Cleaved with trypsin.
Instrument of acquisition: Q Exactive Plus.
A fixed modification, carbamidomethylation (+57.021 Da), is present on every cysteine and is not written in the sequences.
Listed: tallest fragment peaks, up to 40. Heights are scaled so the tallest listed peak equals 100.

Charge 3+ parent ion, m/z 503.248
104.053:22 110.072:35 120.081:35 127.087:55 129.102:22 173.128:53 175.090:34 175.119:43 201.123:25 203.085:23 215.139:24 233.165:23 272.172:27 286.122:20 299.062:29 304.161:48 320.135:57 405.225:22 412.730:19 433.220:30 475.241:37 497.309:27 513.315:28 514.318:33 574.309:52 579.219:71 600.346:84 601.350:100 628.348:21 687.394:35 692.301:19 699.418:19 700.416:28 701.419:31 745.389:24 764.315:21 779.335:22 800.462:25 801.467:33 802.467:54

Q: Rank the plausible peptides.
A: KPATVMTSICDER
Assignment confidence: very high

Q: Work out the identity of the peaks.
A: {"y1": 175.12, "y2": 304.16, "y4": 579.22, "y5": 692.30, "y6": 779.34, "b5": 497.31, "b6": 628.35, "imm(M)": 104.05}

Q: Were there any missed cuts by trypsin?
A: None present.

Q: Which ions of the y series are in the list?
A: y1, y2, y4, y5 and y6.

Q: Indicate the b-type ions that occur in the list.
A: b5 and b6.

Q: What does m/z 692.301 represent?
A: mz=692.301; ion=y5; description=the last 5 residues (ICDER), charge 1+